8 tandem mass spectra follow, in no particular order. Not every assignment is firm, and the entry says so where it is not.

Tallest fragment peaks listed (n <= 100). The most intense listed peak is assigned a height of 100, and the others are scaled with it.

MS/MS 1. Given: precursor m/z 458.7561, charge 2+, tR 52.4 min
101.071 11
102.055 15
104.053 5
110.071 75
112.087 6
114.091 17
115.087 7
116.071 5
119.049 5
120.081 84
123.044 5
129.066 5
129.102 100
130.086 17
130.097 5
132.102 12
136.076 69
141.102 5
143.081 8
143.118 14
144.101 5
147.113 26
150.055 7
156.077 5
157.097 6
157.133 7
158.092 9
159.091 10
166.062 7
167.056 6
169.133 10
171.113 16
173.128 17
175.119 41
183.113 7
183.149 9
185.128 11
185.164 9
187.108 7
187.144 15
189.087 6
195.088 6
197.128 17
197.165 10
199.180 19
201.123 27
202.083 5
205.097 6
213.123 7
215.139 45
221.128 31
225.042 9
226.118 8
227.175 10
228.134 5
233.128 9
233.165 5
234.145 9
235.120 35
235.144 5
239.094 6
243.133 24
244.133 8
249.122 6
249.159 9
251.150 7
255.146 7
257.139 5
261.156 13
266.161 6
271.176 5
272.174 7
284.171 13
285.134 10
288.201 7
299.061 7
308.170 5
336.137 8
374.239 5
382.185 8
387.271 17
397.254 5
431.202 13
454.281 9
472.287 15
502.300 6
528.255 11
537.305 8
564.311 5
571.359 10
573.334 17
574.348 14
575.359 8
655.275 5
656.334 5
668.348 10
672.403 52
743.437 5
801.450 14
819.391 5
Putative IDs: none found

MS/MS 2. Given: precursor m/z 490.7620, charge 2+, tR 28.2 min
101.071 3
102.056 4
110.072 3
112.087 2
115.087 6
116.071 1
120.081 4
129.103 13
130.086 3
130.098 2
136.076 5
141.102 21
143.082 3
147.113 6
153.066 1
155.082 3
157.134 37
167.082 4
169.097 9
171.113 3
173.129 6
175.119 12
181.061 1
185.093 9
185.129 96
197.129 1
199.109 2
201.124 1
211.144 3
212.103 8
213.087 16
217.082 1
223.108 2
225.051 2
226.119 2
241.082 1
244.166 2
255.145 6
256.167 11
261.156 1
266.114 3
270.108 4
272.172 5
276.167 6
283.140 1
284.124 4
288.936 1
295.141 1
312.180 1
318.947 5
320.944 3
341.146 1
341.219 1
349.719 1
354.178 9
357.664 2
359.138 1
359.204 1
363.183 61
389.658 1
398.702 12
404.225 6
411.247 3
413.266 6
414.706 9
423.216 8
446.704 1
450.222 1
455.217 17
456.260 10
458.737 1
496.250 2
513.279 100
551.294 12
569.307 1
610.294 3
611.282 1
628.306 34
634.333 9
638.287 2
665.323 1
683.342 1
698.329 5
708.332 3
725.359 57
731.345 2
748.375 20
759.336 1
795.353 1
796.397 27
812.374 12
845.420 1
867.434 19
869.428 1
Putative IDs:
1. IAAPN[+0.9840]GPSPR 99%
Fragment matches: 175.119 -> y1, 272.172 -> y2, 359.204 -> y3, 456.260 -> y4, 513.279 -> y5, 628.306 -> y6, 725.359 -> y7, 363.183 -> y7(2+), 796.397 -> y8, 398.702 -> y8(2+), 867.434 -> y9, 185.129 -> b2, 256.167 -> b3, 255.145 -> y2-NH3, 496.250 -> y5-NH3, 610.294 -> y6-H2O, 611.282 -> y6-NH3, 708.332 -> y7-NH3, 354.178 -> y7-H2O(2+), 157.134 -> a2, 115.087 -> AA-CO internal, 141.102 -> AP-CO internal, 143.082 -> AA internal, 155.082 -> GP internal, 167.082 -> PS-H2O internal, 169.097 -> AP internal, 185.093 -> PS internal, 213.087 -> PN[+0.9840] internal, 270.108 -> PN[+0.9840]G internal, 284.124 -> APN[+0.9840] internal, 341.146 -> APN[+0.9840]G internal, 112.087 -> Imm-R-NH3

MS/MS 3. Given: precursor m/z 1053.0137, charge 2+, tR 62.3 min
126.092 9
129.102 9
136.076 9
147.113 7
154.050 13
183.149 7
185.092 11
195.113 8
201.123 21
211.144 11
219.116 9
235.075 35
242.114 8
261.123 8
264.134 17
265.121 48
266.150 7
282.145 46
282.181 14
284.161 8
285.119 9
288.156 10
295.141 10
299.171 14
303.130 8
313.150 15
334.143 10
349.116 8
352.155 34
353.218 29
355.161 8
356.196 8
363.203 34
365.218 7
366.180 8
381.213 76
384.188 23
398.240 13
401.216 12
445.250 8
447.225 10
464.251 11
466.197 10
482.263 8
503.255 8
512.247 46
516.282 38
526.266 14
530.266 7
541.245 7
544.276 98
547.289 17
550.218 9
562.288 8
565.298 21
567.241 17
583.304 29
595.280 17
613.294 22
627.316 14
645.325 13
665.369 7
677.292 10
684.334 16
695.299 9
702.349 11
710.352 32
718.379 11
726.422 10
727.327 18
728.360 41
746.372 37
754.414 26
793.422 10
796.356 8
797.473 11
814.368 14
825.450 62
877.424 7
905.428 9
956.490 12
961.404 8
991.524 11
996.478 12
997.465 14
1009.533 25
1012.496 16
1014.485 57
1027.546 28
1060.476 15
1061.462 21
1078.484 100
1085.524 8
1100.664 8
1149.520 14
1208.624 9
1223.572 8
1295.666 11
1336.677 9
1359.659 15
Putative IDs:
1. TTPPSVYPLAPGSAAQTNSM[+15.9949]V 90%
Fragment matches: 265.121 -> y2, 352.155 -> y3, 466.197 -> y4, 567.241 -> y5, 695.299 -> y6, 1078.484 -> y11, 1149.520 -> y12, 1359.659 -> y14, 583.304 -> b6, 746.372 -> b7, 1027.546 -> b10, 201.123 -> y2-CH4SO, 288.156 -> y3-CH4SO, 334.143 -> y3-H2O, 550.218 -> y5-NH3, 677.292 -> y6-H2O, 1014.485 -> y11-CH4SO, 1060.476 -> y11-H2O, 1061.462 -> y11-NH3, 1085.524 -> y12-CH4SO, 1295.666 -> y14-CH4SO, 185.092 -> b2-H2O, 282.145 -> b3-H2O, 565.298 -> b6-H2O, 728.360 -> b7-H2O, 1009.533 -> b10-H2O, 718.379 -> a7, 242.114 -> PGS internal, 266.150 -> PSV-H2O internal, 282.181 -> PLA internal, 284.161 -> PSV internal, 285.119 -> TNS-H2O internal, 303.130 -> TNS internal, 313.150 -> APGS internal, 349.116 -> NSM[+15.9949] internal, 381.213 -> PPSV internal, 384.188 -> PGSAA internal, 447.225 -> PSVY internal, 512.247 -> PGSAAQ internal, 544.276 -> PPSVY internal, 136.076 -> Imm-Y

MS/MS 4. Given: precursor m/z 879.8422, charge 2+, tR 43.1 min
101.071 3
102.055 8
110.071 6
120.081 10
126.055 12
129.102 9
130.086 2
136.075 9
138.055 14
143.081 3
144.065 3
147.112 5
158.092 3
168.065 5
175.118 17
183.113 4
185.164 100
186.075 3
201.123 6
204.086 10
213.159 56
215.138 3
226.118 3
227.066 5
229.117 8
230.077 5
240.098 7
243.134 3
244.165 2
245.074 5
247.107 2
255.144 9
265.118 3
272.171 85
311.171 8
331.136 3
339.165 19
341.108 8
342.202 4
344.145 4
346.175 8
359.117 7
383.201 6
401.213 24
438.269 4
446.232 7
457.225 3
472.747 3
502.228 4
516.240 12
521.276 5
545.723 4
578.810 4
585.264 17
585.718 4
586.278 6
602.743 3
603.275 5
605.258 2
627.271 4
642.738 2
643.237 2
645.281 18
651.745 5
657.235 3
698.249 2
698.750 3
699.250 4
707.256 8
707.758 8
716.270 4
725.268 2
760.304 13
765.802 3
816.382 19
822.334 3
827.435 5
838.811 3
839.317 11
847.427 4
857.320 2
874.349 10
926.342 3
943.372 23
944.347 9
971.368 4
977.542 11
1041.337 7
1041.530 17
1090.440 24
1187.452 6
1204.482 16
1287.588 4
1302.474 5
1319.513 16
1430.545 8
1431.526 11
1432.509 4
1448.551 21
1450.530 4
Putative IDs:
1. IVEDNFS[+79.9663]NDEDEPR 99%
Fragment matches: 175.118 -> y1, 272.171 -> y2, 401.213 -> y3, 516.240 -> y4, 645.281 -> y5, 760.304 -> y6, 874.349 -> y7, 1041.337 -> y8, 1302.474 -> y10, 213.159 -> b2, 342.202 -> b3, 457.225 -> b4, 158.092 -> y1-NH3, 255.144 -> y2-NH3, 383.201 -> y3-H2O, 627.271 -> y5-H2O, 857.320 -> y7-NH3, 943.372 -> y8-H3PO4, 1090.440 -> y9-H3PO4, 545.723 -> y9-H3PO4(2+), 1204.482 -> y10-H3PO4, 602.743 -> y10-H3PO4(2+), 642.738 -> y10-H2O(2+), 1319.513 -> y11-H3PO4, 1448.551 -> y12-H3PO4, 185.164 -> a2, 201.123 -> VE-CO internal, 227.066 -> ED-H2O internal, 229.117 -> VE internal, 230.077 -> DN internal, 245.074 -> ED internal, 341.108 -> EDN-H2O internal, 344.145 -> VED internal, 359.117 -> EDN internal, 102.055 -> Imm-E, 120.081 -> Imm-F, 643.237 -> y10-H2O(2+)+i

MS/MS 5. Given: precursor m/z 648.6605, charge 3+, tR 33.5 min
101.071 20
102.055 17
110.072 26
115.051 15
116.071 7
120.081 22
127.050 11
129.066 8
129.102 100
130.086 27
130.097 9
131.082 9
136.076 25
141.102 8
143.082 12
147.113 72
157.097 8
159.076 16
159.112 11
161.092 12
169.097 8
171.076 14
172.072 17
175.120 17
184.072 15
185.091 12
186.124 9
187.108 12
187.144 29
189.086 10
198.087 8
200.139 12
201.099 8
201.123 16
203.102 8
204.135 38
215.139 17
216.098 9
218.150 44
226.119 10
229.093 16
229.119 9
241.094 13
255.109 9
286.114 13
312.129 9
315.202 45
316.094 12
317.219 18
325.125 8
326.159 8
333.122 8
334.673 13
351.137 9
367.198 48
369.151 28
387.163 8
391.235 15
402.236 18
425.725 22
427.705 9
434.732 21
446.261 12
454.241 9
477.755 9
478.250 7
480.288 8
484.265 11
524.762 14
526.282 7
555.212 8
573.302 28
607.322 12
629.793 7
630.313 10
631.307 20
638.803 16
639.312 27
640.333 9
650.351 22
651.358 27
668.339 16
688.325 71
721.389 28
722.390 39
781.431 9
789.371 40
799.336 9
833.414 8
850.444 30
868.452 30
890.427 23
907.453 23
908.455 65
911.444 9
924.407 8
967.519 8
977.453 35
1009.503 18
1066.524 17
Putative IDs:
1. KTSHVDLSVSTTN[+0.9840]GNSPAK 98%
Fragment matches: 147.113 -> y1, 218.150 -> y2, 315.202 -> y3, 402.236 -> y4, 573.302 -> y6, 688.325 -> y7, 789.371 -> y8, 890.427 -> y9, 977.453 -> y10, 908.455 -> y18(2+), 454.241 -> b4, 668.339 -> b6, 334.673 -> b6(2+), 781.431 -> b7, 868.452 -> b8, 434.732 -> b8(2+), 967.519 -> b9, 484.265 -> b9(2+), 129.102 -> y1-H2O, 130.086 -> y1-NH3, 200.139 -> y2-H2O, 201.123 -> y2-NH3, 630.313 -> y13-NH3(2+), 326.159 -> b6-NH3(2+), 850.444 -> b8-H2O, 425.725 -> b8-H2O(2+), 110.072 -> Imm-H

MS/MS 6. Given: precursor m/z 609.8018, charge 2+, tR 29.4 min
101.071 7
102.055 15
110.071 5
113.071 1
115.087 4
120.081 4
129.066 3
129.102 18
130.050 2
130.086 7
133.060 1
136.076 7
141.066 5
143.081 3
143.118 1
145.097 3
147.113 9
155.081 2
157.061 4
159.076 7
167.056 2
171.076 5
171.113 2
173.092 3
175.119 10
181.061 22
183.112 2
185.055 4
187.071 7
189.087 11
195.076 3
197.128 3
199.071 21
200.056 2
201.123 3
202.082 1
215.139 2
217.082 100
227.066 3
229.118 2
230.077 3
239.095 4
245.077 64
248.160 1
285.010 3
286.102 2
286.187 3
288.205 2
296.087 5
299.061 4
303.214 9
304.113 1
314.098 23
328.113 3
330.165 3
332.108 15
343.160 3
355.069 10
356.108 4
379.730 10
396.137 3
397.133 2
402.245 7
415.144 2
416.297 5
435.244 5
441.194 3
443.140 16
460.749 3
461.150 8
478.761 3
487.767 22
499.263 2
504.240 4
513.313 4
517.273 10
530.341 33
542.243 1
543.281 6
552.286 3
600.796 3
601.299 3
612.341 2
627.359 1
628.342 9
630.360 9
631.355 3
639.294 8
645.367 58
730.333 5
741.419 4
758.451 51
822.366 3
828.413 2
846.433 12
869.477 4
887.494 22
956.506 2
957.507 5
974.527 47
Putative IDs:
1. DESEIN[+0.9840]NIRK 99%
Fragment matches: 147.113 -> y1, 303.214 -> y2, 416.297 -> y3, 530.341 -> y4, 645.367 -> y5, 758.451 -> y6, 379.730 -> y6(2+), 887.494 -> y7, 974.527 -> y8, 487.767 -> y8(2+), 552.286 -> y9(2+), 245.077 -> b2, 332.108 -> b3, 461.150 -> b4, 129.102 -> y1-H2O, 130.086 -> y1-NH3, 286.187 -> y2-NH3, 513.313 -> y4-NH3, 628.342 -> y5-NH3, 741.419 -> y6-NH3, 869.477 -> y7-H2O, 435.244 -> y7-H2O(2+), 956.506 -> y8-H2O, 957.507 -> y8-NH3, 478.761 -> y8-H2O(2+), 543.281 -> y9-H2O(2+), 227.066 -> b2-H2O, 314.098 -> b3-H2O, 443.140 -> b4-H2O, 217.082 -> a2, 304.113 -> a3, 600.796 -> parent-H2O(2+), 201.123 -> IN[+0.9840]-CO internal, 202.082 -> N[+0.9840]N-CO internal, 229.118 -> IN[+0.9840] internal, 230.077 -> N[+0.9840]N internal, 330.165 -> SEI internal, 343.160 -> IN[+0.9840]N internal, 499.263 -> N[+0.9840]NIR internal, 102.055 -> Imm-E, 601.299 -> parent-H2O(2+)+i

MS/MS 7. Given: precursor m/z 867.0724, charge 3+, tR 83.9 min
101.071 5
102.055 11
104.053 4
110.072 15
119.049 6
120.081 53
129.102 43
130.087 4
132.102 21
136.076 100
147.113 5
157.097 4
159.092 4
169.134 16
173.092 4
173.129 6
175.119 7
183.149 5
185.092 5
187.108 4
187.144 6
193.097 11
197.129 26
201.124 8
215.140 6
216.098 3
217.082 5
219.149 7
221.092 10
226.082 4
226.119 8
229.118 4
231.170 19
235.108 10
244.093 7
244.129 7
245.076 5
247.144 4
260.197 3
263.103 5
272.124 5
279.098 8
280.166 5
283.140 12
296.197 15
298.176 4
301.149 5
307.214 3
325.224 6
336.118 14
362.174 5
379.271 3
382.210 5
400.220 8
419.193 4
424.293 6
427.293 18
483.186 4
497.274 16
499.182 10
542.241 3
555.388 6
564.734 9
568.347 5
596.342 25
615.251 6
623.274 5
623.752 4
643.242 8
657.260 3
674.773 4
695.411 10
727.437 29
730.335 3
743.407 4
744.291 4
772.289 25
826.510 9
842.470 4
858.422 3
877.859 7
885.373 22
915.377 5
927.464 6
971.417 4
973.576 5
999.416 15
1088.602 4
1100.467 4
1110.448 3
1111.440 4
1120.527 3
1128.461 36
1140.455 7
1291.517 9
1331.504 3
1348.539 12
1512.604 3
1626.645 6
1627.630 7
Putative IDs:
1. DDFQHELNEYGYDFVGDKPVVL 99%
Fragment matches: 132.102 -> y1, 231.170 -> y2, 427.293 -> y4, 555.388 -> y5, 727.437 -> y7, 826.510 -> y8, 973.576 -> y9, 1088.602 -> y10, 643.242 -> b5, 772.289 -> b6, 885.373 -> b7, 999.416 -> b8, 1128.461 -> b9, 564.734 -> b9(2+), 1291.517 -> b10, 1348.539 -> b11, 674.773 -> b11(2+), 1626.645 -> b13, 1110.448 -> b9-H2O, 1111.440 -> b9-NH3, 615.251 -> a5, 744.291 -> a6, 971.417 -> a8, 1100.467 -> a9, 129.102 -> VG-CO internal, 157.097 -> VG internal, 169.134 -> PV-CO internal, 193.097 -> YG-CO internal, 197.129 -> PV internal, 216.098 -> NE-CO internal, 219.149 -> FV-CO internal, 221.092 -> YG internal, 226.082 -> NE-H2O internal, 235.108 -> DF-CO internal, 244.093 -> NE internal, 244.129 -> DK internal, 247.144 -> FV internal, 263.103 -> DF internal, 272.124 -> VGD internal, 279.098 -> YD internal, 296.197 -> PVV internal, 301.149 -> GDK internal, 325.224 -> KPV internal, 336.118 -> GYD internal, 362.174 -> DFV internal, 400.220 -> VGDK internal, 419.193 -> DFVG internal, 424.293 -> KPVV internal, 483.186 -> GYDF internal, 499.182 -> YGYD internal, 101.071 -> Imm-Q, 102.055 -> Imm-E, 110.072 -> Imm-H, 120.081 -> Imm-F, 136.076 -> Imm-Y

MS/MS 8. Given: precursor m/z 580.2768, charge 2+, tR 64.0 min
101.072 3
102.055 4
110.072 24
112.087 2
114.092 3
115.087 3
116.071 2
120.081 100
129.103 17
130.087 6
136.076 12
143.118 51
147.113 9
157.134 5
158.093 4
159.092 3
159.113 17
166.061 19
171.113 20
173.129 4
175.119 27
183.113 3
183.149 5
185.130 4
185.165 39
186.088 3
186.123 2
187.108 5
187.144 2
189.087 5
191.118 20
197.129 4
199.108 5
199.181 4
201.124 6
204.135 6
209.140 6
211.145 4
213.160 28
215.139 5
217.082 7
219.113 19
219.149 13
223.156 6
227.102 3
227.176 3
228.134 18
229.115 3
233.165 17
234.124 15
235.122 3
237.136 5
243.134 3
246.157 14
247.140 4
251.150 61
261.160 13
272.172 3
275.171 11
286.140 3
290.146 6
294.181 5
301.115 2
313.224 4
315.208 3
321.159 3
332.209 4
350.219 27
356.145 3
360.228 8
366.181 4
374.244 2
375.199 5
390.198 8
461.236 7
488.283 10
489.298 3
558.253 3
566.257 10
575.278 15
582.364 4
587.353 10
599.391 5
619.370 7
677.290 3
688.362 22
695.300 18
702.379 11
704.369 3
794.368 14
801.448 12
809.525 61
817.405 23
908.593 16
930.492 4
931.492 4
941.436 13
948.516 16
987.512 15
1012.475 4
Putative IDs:
1. FAFVEFEDR 95%
Fragment matches: 175.119 -> y1, 290.146 -> y2, 566.257 -> y4, 695.300 -> y5, 794.368 -> y6, 941.436 -> y7, 1012.475 -> y8, 219.113 -> b2, 366.181 -> b3, 158.093 -> y1-NH3, 677.290 -> y5-H2O, 191.118 -> a2, 102.055 -> Imm-E, 112.087 -> Imm-R-NH3, 120.081 -> Imm-F

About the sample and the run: Sample organism: Drosophila melanogaster. The enzyme used for digestion was trypsin. Tandem mass spectra were obtained on Q Exactive by means of HCD fragmentation.